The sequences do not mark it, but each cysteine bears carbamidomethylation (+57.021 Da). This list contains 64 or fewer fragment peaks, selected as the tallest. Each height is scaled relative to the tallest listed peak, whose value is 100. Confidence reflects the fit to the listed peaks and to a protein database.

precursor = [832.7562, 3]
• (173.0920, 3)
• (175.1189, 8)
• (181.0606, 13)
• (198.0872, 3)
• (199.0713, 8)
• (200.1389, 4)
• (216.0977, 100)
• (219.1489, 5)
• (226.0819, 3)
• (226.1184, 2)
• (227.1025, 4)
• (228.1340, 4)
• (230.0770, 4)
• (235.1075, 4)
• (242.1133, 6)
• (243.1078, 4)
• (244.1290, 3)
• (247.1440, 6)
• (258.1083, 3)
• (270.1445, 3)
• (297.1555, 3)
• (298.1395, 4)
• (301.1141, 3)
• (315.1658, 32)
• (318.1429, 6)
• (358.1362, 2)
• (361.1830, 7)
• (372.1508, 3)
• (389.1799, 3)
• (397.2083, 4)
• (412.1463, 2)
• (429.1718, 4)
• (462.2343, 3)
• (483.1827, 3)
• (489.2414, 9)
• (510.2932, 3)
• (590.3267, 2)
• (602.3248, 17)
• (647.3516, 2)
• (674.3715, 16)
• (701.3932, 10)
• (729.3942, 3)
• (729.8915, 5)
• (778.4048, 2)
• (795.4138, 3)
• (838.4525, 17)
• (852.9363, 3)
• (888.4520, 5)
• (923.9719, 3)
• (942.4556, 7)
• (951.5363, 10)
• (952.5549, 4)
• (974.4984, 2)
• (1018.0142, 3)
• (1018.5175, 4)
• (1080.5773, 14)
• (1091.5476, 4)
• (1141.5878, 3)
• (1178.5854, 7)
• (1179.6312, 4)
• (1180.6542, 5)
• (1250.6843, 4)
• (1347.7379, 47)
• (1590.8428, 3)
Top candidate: SQIFSTAADNQPAVDIHVLQGER
Conf.: 90%
Next best: nothing close
Modifications: none | Formula: C107H170N32O37 | Theoretical neutral mass: 2495.2405 Da | Intensity explained: 43% | Bond coverage: 8 of 22 | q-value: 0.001
Fragment ions:
* 216.0977 = b2
* 602.3248 = y5
* 838.4525 = y7
* 951.5363 = y8
* 701.3932 = y6
* 489.2414 = y4
* 199.0713 = b2-NH3
* 175.1189 = y1
* 361.1830 = y3
* 429.1718 = internal ADNQ
* 198.0872 = b2-H2O
* 301.1141 = internal ADN
* 297.1555 = internal QPA
* 372.1508 = internal AADN
* 244.1290 = internal TAA
* 258.1083 = internal AAD
* 226.1184 = internal TAA-H2O
* 358.1362 = internal DNQ

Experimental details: Proteolysis: trypsin. Mass spectrometer: Q Exactive. Fragmentation method: HCD.